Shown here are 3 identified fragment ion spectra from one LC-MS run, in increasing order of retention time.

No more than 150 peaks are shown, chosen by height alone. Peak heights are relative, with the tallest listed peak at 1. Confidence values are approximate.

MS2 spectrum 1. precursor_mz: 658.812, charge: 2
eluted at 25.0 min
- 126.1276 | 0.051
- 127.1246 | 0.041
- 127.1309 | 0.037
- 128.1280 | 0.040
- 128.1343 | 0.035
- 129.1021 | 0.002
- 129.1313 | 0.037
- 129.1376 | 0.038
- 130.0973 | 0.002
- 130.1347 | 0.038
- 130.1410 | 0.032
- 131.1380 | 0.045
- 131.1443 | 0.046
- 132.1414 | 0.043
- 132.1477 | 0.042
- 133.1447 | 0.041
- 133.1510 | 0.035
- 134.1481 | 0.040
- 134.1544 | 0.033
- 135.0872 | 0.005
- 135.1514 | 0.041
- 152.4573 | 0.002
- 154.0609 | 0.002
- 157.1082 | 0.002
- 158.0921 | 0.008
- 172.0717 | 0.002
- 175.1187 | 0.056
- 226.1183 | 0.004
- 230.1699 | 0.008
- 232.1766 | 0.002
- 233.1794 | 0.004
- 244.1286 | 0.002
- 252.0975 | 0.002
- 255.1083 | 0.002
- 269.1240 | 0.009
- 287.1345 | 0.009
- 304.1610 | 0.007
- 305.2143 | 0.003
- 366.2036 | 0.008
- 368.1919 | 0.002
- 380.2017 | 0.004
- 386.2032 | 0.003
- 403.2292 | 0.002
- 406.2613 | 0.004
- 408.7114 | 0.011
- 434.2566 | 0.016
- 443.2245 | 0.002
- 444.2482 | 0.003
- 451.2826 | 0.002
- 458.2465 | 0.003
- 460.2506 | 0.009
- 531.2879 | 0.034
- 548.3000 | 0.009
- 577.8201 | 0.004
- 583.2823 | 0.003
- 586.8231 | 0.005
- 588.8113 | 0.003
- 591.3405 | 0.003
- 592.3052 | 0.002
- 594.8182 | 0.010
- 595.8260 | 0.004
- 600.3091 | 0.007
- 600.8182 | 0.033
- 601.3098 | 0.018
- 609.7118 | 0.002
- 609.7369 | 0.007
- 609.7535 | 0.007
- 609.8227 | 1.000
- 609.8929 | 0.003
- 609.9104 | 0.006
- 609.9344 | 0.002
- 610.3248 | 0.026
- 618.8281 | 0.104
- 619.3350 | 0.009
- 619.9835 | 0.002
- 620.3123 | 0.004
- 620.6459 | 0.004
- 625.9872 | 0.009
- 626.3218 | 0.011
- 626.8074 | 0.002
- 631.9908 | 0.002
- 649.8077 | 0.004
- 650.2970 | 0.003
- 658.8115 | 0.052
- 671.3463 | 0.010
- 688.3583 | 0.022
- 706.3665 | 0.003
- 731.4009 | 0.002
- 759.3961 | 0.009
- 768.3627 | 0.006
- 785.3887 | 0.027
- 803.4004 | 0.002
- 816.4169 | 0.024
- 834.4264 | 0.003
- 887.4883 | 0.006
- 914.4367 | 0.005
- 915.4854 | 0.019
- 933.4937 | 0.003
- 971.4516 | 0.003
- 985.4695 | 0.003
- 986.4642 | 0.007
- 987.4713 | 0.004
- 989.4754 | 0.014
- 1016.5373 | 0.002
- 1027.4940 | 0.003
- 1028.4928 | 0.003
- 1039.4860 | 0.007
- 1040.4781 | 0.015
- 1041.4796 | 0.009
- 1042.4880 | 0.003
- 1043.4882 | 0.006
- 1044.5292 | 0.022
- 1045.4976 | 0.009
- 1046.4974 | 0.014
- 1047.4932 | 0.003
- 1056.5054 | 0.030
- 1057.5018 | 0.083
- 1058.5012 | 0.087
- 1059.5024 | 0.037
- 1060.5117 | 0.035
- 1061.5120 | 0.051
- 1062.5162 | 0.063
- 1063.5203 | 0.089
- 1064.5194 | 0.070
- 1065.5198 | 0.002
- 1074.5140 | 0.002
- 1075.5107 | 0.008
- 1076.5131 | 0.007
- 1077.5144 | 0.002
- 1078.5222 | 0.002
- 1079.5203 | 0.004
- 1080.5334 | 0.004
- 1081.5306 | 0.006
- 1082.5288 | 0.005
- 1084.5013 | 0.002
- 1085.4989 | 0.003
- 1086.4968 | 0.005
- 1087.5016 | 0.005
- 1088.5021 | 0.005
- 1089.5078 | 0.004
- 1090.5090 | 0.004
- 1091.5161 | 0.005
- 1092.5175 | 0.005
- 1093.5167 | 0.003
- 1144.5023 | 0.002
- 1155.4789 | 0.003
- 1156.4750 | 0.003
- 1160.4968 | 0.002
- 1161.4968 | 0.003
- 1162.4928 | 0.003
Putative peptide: (tmtpro)-ENAS(ph)AGVER
Estimated confidence: 0.99
Close rivals: none
Cleavages seen: 7 of 8
Ions assigned: 126.1276 reporter ion; 127.1246 reporter ion; 127.1309 reporter ion; 128.1280 reporter ion; 128.1343 reporter ion; 129.1313 reporter ion; 129.1376 reporter ion; 130.1347 reporter ion; 130.1410 reporter ion; 131.1380 reporter ion; 131.1443 reporter ion; 132.1414 reporter ion; 132.1477 reporter ion; 133.1447 reporter ion; 133.1510 reporter ion; 134.1481 reporter ion; 134.1544 reporter ion; 135.1514 reporter ion; 157.1082 y(1)-H2O; 158.0921 y(1)-NH3; 175.1187 y(1); 287.1345 y(2)-NH3; 304.1610 y(2); 305.2143 tag ion; 386.2032 y(3)-NH3; 403.2292 y(3); 406.2613 a(1); 434.2566 b(1); 443.2245 y(4)-NH3; 460.2506 y(4); 531.2879 y(5); 548.3000 b(2); 591.3405 a(3); 600.3091 y(6)-H3PO4; 609.8227 precursor-H3PO4^2; 649.8077 precursor-H2O^2; 650.2970 precursor-NH3^2; 658.8115 precursor^2; 671.3463 y(7)-H3PO4; 688.3583 b(4)-H3PO4; 759.3961 b(5)-H3PO4; 785.3887 y(8)-H3PO4; 816.4169 b(6)-H3PO4; 915.4854 b(7)-H3PO4; 1044.5292 b(8)-H3PO4

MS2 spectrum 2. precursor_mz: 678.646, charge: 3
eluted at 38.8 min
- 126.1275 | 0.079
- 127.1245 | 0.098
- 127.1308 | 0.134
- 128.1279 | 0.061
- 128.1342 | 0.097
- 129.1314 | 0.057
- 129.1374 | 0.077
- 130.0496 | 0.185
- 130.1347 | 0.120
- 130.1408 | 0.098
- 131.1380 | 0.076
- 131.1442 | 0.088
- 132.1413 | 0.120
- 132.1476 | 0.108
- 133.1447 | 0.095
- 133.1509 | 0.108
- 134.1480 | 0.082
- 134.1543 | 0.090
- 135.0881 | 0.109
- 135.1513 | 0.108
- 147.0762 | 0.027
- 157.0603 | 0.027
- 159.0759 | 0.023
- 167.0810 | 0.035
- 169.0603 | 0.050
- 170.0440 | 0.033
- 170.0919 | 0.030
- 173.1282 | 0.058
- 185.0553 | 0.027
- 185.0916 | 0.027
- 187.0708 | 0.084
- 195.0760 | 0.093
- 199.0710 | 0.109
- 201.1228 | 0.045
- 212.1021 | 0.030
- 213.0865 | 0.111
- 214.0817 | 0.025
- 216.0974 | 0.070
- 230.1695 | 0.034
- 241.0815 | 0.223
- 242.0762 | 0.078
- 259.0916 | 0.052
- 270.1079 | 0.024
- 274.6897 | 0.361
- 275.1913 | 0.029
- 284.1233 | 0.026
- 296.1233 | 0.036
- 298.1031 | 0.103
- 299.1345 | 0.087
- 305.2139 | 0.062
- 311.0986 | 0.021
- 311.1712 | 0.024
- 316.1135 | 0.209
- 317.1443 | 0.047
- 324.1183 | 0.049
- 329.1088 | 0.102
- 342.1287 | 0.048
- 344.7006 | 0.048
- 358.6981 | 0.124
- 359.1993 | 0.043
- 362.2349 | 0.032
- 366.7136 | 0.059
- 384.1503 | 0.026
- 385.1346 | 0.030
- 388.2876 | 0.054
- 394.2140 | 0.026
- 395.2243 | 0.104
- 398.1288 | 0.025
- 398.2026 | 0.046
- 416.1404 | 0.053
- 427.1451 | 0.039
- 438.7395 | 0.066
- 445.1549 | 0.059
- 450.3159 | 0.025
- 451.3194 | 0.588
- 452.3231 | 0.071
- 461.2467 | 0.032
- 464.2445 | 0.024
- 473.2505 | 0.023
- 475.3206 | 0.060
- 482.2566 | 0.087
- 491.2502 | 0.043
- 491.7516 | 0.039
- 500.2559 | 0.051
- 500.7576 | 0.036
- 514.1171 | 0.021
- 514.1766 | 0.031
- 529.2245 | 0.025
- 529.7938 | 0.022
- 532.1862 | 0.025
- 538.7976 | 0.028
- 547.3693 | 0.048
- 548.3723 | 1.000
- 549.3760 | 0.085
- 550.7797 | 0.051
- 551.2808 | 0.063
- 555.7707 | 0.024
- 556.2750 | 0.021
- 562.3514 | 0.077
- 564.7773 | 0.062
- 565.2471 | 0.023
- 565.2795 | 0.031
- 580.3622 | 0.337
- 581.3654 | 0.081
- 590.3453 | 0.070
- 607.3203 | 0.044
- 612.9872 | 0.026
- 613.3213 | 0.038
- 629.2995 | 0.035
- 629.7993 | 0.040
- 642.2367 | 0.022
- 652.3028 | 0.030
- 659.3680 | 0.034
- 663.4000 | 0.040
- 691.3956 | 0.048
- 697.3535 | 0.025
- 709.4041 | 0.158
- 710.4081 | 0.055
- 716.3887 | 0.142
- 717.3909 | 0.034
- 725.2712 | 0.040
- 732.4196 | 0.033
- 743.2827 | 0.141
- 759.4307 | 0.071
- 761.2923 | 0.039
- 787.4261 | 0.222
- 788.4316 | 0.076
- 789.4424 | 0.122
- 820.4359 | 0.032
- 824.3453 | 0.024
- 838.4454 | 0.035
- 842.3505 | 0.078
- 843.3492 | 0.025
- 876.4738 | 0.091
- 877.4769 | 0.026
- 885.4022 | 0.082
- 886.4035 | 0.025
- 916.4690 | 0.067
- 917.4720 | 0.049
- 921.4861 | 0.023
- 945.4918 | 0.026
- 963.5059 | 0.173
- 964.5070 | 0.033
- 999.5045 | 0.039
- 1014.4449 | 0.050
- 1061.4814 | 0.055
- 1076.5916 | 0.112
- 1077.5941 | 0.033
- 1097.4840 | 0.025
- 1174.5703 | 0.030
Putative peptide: (ac)-SEGESQTVLSSGS(ph)DPK(tmtpro)
Estimated confidence: 0.98
Close rivals: none
Cleavages seen: 10 of 15
Ions assigned: 126.1275 reporter ion; 127.1245 reporter ion; 127.1308 reporter ion; 128.1279 reporter ion; 128.1342 reporter ion; 129.1314 reporter ion; 129.1374 reporter ion; 130.1347 reporter ion; 130.1408 reporter ion; 131.1380 reporter ion; 131.1442 reporter ion; 132.1413 reporter ion; 132.1476 reporter ion; 133.1447 reporter ion; 133.1509 reporter ion; 134.1480 reporter ion; 134.1543 reporter ion; 135.1513 reporter ion; 159.0759 internal EG-CO; 169.0603 internal EG-H2O; 173.1282 internal TV-CO; 185.0916 internal DP-CO; 187.0708 internal EG; 201.1228 internal TV; 213.0865 internal DP; 216.0974 internal SQ; 241.0815 b(2)-H2O; 259.0916 b(2); 274.6897 y(2)^2; 275.1913 y(2)^2+i; 298.1031 b(3)-H2O; 299.1345 internal SQT-H2O; 305.2139 tag ion; 316.1135 b(3); 317.1443 internal SQT; 366.7136 y(4)-H3PO4^2; 395.2243 y(5)-H3PO4^2; 427.1451 b(4)-H2O; 438.7395 y(6)-H3PO4^2; 445.1549 b(4); 451.3194 y(1); 452.3231 y(1)+i; 482.2566 y(7)-H3PO4^2; 514.1766 b(5)-H2O; 532.1862 b(5); 538.7976 y(8)-H3PO4^2; 548.3723 y(2); 549.3760 y(2)+i; 642.2367 b(6)-H2O; 663.4000 y(3); 732.4196 y(4)-H3PO4; 743.2827 b(7)-H2O; 761.2923 b(7); 789.4424 y(5)-H3PO4; 842.3505 b(8)-H2O; 843.3492 b(8)-H2O+i; 876.4738 y(6)-H3PO4; 877.4769 y(6)-H3PO4+i; 963.5059 y(7)-H3PO4; 964.5070 y(7)-H3PO4+i; 1061.4814 y(7); 1076.5916 y(8)-H3PO4; 1077.5941 y(8)-H3PO4+i; 1174.5703 y(8)

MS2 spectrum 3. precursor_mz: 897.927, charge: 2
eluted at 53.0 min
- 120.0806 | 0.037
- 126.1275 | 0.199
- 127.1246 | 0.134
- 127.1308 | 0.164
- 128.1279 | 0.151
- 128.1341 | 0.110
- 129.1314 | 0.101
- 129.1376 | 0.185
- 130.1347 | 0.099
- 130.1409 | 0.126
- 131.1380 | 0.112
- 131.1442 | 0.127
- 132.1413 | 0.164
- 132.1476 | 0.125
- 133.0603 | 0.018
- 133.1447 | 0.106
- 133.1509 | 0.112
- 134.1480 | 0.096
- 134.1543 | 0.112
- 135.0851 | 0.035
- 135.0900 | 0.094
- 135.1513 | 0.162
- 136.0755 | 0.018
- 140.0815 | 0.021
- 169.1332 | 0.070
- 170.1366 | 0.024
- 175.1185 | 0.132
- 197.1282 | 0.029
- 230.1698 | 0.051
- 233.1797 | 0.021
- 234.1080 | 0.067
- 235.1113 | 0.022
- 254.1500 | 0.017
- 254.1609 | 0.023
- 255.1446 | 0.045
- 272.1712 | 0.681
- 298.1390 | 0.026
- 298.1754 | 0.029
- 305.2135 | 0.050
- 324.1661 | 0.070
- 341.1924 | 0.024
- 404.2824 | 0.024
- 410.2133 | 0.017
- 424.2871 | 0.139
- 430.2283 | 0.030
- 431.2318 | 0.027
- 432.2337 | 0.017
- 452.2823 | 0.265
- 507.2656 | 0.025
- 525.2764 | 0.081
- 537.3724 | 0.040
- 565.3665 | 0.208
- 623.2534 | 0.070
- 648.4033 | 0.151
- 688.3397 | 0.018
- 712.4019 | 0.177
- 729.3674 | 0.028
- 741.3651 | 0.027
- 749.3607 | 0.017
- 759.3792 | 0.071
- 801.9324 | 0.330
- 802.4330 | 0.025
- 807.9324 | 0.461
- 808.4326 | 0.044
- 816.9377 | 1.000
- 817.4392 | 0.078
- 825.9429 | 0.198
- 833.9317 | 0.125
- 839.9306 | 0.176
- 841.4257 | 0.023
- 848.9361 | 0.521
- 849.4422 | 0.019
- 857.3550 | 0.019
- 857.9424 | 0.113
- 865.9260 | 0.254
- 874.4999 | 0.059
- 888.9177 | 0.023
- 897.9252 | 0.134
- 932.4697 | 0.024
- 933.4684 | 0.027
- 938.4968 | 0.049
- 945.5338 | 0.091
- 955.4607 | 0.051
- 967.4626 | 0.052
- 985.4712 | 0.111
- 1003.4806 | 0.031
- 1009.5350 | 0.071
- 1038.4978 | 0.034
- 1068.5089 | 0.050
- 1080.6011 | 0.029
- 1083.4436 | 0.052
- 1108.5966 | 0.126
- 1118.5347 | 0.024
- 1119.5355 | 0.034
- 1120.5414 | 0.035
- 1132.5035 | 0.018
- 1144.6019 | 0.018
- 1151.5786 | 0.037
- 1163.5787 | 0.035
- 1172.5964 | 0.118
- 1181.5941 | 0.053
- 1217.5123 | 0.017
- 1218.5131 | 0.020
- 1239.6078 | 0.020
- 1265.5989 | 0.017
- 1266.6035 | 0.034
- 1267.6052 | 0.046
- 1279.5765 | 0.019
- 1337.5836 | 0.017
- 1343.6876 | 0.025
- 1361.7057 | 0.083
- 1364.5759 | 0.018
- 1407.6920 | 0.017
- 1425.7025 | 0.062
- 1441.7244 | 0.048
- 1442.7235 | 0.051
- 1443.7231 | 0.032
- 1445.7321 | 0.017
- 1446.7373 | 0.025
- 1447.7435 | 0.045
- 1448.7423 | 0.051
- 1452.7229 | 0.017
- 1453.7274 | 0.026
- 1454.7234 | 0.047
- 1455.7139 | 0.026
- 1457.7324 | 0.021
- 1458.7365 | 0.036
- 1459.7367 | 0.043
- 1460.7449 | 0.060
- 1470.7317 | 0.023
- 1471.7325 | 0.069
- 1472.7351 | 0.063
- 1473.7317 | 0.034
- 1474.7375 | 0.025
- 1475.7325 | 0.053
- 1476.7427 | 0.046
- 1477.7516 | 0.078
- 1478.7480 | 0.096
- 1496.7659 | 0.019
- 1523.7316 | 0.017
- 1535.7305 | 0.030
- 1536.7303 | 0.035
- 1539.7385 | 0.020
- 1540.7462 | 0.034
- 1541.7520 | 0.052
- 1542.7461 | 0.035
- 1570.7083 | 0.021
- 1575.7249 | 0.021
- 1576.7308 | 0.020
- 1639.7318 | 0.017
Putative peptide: (tmtpro)-FLM(ox)PEAYPSS(ph)PR
Estimated confidence: 0.98
Close rivals: none
Cleavages seen: 8 of 11
Ions assigned: 120.0806 Imm-F; 126.1275 reporter ion; 127.1246 reporter ion; 127.1308 reporter ion; 128.1279 reporter ion; 128.1341 reporter ion; 129.1314 reporter ion; 129.1376 reporter ion; 130.1347 reporter ion; 130.1409 reporter ion; 131.1380 reporter ion; 131.1442 reporter ion; 132.1413 reporter ion; 132.1476 reporter ion; 133.1447 reporter ion; 133.1509 reporter ion; 134.1480 reporter ion; 134.1543 reporter ion; 135.1513 reporter ion; 136.0755 Imm-Y; 175.1185 y(1); 254.1609 y(2)-H2O; 255.1446 y(2)-NH3; 272.1712 y(2); 298.1390 internal PEA; 305.2135 tag ion; 341.1924 y(3)-H3PO4; 424.2871 a(1); 452.2823 b(1); 525.2764 y(5)-H3PO4; 537.3724 a(2); 565.3665 b(2); 623.2534 y(5); 648.4033 b(3)-CH4SO; 688.3397 y(6)-H3PO4; 712.4019 b(3); 759.3792 y(7)-H3PO4; 848.9361 precursor-H3PO4^2; 849.4422 precursor-H3PO4^2+i; 857.3550 y(7); 865.9260 precursor-CH4SO^2; 874.4999 b(5)-CH4SO; 888.9177 precursor-H2O^2; 897.9252 precursor^2; 938.4968 b(5); 945.5338 b(6)-CH4SO; 985.4712 y(9)-H3PO4; 1009.5350 b(6); 1083.4436 y(9); 1108.5966 b(7)-CH4SO; 1132.5035 y(10)-H3PO4; 1144.6019 a(7); 1172.5964 b(7); 1279.5765 y(11)-CH4SO; 1425.7025 b(10)-H3PO4

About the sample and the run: Species: Homo sapiens. The sample: run type: fraction series; extract: Fe-NTA phosphopeptide enrichment; fraction: 17. The protein sample was treated with trypsin for digestion. Mass spectrometer Orbitrap Ascend, fragmentation HCD.